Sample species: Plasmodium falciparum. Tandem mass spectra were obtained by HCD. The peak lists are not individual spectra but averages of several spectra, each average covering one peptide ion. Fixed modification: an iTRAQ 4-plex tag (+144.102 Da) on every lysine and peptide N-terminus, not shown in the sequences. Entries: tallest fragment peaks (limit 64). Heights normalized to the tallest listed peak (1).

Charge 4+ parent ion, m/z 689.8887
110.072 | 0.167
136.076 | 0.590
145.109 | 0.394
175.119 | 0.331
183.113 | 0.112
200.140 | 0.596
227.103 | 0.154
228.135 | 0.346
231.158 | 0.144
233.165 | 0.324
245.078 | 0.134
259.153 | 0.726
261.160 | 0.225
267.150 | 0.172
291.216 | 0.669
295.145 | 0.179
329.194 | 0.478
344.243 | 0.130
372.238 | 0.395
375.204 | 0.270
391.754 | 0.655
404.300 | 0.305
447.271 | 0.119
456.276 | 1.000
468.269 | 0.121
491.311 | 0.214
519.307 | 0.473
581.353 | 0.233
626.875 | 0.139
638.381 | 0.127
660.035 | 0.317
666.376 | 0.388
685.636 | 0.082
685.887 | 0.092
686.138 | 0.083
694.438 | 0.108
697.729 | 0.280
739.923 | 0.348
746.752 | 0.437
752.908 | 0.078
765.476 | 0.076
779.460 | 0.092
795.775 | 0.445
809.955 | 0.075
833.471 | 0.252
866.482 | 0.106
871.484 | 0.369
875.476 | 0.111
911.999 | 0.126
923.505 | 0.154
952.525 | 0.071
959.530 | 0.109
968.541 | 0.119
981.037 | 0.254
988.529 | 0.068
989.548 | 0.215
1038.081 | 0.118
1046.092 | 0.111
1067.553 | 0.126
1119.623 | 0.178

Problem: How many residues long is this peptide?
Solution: It contains 23 residues.

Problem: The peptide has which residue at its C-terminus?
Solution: R (arginine).

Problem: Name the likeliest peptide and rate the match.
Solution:
  NLFFIGATNRPELLDEALLRPGR [0.99]

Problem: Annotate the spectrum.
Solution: y8++ at 456.276 | b1 at 259.153 | y7++ at 391.754 | y3 at 329.194 | b3 at 519.307 | y21+++ at 795.775 | y20+++ at 746.752 | b2 at 372.238 | tag ion at 145.109 | b4 at 666.376 | y13++ at 739.923 | y1 at 175.119 | int LF-CO at 233.165 | y18+++ at 660.035 | y19+++ at 697.729 | y18-NH3++ at 981.037 | y22+++ at 833.471 | y5-NH3 at 581.353 | int LF at 261.160 | y18++ at 989.548 | a3 at 491.311 | int FF at 295.145 | y20++ at 1119.623 | int FF-CO at 267.150 | b15++ at 923.505 | int PE at 227.103 | a1 at 231.158 | y11++ at 626.875 | int DE at 245.078 | a2 at 344.243 | a4 at 638.381 | y4-NH3 at 468.269 | y8-H2O++ at 447.271 | y19++ at 1046.092 | y6-NH3 at 694.438 | y15-NH3++ at 866.482 | b5 at 779.460 | p-NH3++++ M+1 at 685.887 | p-NH3++++ M+2 at 686.138 | p-NH3++++ at 685.636 | b12++ at 752.908 | y7-NH3 at 765.476 | y17-NH3++ at 952.525

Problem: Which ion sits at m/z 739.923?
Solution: m/z 739.923 corresponds to y13++, i.e. the last 13 residues (PELLDEALLRPGR), charge 2+.